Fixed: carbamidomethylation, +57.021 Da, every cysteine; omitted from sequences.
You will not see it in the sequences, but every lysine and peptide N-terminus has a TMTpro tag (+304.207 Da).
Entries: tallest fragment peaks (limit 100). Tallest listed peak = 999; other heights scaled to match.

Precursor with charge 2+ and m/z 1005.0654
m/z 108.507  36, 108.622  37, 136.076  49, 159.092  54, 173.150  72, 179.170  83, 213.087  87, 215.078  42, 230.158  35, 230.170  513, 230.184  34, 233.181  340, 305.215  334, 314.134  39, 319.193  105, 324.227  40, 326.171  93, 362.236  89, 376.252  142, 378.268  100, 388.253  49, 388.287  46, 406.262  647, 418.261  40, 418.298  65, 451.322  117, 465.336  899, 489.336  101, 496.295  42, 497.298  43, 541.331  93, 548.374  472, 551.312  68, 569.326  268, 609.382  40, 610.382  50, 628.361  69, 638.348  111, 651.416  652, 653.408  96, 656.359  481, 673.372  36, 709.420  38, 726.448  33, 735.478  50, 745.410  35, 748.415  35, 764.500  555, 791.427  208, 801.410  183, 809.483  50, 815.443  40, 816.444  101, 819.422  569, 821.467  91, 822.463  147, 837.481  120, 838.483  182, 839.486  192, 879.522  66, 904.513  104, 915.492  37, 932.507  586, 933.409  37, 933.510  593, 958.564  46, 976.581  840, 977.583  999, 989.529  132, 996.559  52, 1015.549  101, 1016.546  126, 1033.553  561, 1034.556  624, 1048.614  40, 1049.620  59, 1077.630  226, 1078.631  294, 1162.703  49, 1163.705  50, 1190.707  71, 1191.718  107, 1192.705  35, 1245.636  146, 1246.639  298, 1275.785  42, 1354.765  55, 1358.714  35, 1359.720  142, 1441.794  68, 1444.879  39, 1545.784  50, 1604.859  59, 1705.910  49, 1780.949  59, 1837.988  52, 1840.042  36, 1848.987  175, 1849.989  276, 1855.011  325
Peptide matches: no reliable match

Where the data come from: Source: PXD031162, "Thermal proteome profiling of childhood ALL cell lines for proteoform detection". The sample under study is from Homo sapiens. The sample: material: cells; health: childhood B cell precursor acute lymphoblastic leukemia; extract: soluble protein after heat treatment; fraction: 56. Digestion: trypsin. Recorded with HCD fragmentation (instrument: Q Exactive HF).